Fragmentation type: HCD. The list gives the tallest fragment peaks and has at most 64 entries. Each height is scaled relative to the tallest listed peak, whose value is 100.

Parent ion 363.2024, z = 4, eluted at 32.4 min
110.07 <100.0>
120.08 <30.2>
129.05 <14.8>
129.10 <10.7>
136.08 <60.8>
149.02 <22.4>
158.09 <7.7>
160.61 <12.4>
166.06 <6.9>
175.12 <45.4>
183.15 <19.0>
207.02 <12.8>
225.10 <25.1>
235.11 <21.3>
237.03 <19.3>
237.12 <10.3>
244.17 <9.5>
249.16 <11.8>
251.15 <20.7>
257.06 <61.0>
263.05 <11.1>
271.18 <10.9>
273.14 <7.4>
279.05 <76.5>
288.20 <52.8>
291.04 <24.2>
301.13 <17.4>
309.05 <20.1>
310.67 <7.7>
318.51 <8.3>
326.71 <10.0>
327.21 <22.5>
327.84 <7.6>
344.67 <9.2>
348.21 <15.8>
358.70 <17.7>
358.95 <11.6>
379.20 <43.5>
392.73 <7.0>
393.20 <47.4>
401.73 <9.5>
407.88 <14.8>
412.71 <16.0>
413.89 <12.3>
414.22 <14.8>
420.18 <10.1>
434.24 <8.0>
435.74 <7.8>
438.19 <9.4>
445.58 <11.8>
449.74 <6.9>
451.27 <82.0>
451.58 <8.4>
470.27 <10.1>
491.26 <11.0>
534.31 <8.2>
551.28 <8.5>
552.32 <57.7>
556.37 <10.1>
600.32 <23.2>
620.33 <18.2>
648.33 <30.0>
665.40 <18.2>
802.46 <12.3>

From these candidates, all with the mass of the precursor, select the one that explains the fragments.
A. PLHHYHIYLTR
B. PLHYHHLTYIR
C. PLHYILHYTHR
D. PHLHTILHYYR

PLHYHHLTYIR, option B. Matched b and y ion counts: 12 for A, 15 for B, 6 for C and 3 for D.

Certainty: 0.99
Fragment annotation:
  110.07 imm(H)
  136.08 imm(Y)
  158.09 y1-NH3+
  175.12 y1+
  183.15 a2+
  251.15 int. LH
  271.18 y2-NH3+
  273.14 int. HY-CO
  288.20 y2+
  301.13 int. HY
  348.21 b3+
  358.70 prec-H2O++++
  358.95 prec-NH3++++
  392.73 y6-H2O++
  393.20 b6++
  401.73 y6++
  413.89 y9+++
  414.22 y9+++ 13C
  434.24 y3-NH3+
  438.19 int. HYH
  449.74 b7++
  451.27 y3+
  451.58 y10+++
  470.27 y7++
  491.26 b8-H2O++
  534.31 y4-H2O+
  551.28 int. LHYH
  552.32 y4+
  620.33 y9++
  648.33 b5+
  665.40 y5+
  802.46 y6+